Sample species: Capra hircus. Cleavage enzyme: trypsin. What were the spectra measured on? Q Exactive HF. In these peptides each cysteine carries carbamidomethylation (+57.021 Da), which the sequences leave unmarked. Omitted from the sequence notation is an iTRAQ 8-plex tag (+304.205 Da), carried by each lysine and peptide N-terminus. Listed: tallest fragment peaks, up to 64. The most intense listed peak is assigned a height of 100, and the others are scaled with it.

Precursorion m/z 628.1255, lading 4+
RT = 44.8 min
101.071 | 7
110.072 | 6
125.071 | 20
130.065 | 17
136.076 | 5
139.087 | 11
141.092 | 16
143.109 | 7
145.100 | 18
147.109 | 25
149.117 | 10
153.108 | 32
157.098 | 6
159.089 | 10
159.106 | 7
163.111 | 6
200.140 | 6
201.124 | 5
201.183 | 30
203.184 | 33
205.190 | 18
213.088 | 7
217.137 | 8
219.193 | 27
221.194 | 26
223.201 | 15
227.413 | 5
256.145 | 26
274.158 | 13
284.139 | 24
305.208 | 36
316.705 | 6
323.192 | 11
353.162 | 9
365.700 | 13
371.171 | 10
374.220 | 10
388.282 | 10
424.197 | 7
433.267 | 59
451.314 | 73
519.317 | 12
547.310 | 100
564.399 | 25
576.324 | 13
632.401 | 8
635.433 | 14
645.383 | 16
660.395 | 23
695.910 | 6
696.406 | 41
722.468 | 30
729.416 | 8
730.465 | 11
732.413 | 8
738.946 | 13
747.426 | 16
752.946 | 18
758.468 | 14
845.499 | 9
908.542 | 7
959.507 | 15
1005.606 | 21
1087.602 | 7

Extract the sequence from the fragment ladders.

The precursor is at m/z 628.1255, its charge is 4+, and its neutral mass is 2508.473 Da.

From the C-terminus, the y series, with water plus one proton (19.018) as its origin:
y1 451.314: +432.296 = K(+304.21)
y2 564.399: +113.085 = L/I
y3 635.433: +71.034 = A
y4 722.468: +87.035 = S
y5 908.542: +186.074 = W
y6 1005.606: +97.064 = P
Subtracting the last y ion from MH+: 1503.87 = a gap, not read here

b ladder (N-terminus first), start = proton (1.007):
b1 433.267: +432.260 = Q with the terminal +304.21
b2 547.310: +114.043 = N
b3 660.395: +113.085 = L/I
b4 747.426: +87.031 = S
b6 959.507: +212.081 = a gap (could be D + P, in either order)

From b 959.507, y 1005.606 and the neutral mass: 545.37 = a gap (could be K(+304.21) + L/I, in either order)

These singly charged ions give only part of the sequence: QNLS[212.081][545.37]PWSALK. L stands for leucine or isoleucine, which have the same mass.

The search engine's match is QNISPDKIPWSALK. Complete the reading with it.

- PD: calculated 212.080, observed 212.081
- K[iTRAQ8plex]I: calculated 545.384, observed 545.37
Its calculated mass is 2508.483 Da, and the precursor gives 2508.473.

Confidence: 0.99
Identified fragments: Q immonium (101.071) | W immonium (159.089) | int IS (201.124) | int PD (213.088) | int PW-CO (256.145) | int PW (284.139) | int PWS (371.171) | b1 (433.267) | y1 (451.314) | a2 (519.317) | b2 (547.310) | y2 (564.399) | a3 (632.401) | y3 (635.433) | int PDK (645.383) | b3 (660.395) | b7²⁺ (696.406) | y4 (722.468) | b4-H2O (729.416) | int SPDK (732.413) | b4 (747.426) | b8²⁺ (752.946) | int PDKI (758.468) | y5 (908.542) | b6 (959.507) | y6 (1005.606)